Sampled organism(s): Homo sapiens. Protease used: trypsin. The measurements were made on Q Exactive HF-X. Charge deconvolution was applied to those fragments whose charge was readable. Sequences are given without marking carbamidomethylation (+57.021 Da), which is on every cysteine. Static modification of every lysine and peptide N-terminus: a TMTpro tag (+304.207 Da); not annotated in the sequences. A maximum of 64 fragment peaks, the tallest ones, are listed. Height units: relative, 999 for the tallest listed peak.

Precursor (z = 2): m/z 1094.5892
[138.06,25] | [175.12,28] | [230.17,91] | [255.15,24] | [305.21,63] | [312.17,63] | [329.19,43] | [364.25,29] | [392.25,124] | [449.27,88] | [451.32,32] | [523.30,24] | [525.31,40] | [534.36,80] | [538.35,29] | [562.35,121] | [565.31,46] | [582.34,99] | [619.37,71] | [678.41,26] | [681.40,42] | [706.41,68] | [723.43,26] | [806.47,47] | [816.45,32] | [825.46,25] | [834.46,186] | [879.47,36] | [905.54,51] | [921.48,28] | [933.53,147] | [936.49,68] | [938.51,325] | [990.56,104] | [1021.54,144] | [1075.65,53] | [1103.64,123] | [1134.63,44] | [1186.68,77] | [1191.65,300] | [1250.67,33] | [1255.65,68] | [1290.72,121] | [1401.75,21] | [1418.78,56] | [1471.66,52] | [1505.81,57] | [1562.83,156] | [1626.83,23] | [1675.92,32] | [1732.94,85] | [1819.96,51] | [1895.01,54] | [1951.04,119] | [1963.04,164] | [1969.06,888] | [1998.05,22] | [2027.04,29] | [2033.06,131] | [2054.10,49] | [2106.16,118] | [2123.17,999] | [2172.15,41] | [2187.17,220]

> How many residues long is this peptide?
Residues: 20.

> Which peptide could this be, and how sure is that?
SGLGSQVGLM[Oxidation]P[Oxidation]GSVGPVGPR (fairly high, 90%)

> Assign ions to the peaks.
y1+ 175.12; y2-NH3+ 255.15; whole tag 305.21; y3-NH3+ 312.17; y3+ 329.19; a1+ 364.25; b1+ 392.25; b2+ 449.27; y5+ 525.31; a3+ 534.36; b3+ 562.35; y6-NH3+ 565.31; y6+ 582.34; b4+ 619.37; a5+ 678.41; y7+ 681.40; b5+ 706.41; a6+ 806.47; b6-H2O+ 816.45; y9+ 825.46; b6+ 834.46; a7+ 905.54; y10-NH3+ 921.48; b7+ 933.53; y10+ 938.51; b8+ 990.56; y11-CH4SO+ 1021.54; a9+ 1075.65; b9+ 1103.64; y12-CH4SO+ 1134.63; b10-CH4SO+ 1186.68; y13-CH4SO+ 1191.65; b10+ 1250.67; y13+ 1255.65; y14-CH4SO+ 1290.72; y15-CH4SO+ 1418.78; y16-CH4SO+ 1505.81; y17-CH4SO+ 1562.83; y17+ 1626.83; y18-CH4SO+ 1675.92; y19-CH4SO+ 1732.94

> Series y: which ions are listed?
y1, y3, y5, y6, y7, y9, y10, y13 and y17.

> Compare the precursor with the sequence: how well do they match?
Taking 1094.5894 as the calculated m/z, the error equals -0.2 ppm.